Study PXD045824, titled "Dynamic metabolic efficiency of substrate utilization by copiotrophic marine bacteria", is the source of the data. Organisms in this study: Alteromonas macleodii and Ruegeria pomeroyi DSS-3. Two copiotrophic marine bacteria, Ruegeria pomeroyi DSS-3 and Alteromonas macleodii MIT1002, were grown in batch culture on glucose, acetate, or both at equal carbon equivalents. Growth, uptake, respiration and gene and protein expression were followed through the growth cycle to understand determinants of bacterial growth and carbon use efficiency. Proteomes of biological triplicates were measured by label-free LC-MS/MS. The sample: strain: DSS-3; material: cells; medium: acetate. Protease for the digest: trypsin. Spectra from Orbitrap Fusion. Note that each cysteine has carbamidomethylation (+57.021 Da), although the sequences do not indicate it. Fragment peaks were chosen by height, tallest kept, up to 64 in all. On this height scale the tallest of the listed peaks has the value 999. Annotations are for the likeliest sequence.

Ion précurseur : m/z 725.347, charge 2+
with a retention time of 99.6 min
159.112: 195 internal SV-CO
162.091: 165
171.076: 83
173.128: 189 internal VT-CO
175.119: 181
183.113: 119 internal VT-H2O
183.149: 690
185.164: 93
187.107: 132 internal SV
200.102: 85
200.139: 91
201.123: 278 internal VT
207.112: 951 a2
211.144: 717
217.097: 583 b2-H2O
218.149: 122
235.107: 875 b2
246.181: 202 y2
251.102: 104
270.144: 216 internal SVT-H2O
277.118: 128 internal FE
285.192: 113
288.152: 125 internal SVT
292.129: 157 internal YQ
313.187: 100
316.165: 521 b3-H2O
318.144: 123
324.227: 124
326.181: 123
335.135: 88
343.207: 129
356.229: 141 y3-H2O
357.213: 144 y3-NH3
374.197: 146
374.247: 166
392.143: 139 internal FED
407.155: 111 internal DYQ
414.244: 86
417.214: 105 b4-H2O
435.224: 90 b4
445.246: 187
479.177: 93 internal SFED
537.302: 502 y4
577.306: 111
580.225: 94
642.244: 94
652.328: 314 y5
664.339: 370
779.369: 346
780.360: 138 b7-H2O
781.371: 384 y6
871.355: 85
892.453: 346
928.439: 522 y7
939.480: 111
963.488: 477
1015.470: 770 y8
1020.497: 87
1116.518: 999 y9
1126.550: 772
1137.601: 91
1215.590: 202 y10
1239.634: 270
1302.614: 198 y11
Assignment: FSVTSFEDYQVK
Confidence: almost certain, 99%
Also possible: none
Modified residues: none
Molecular formula: C67H96N14O22
Theoretical neutral mass: 1448.6824 Da
Bonds covered: 9 of 11
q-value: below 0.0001
Taxon: Ruegeria pomeroyi
Neutral mass: 1448.679 Da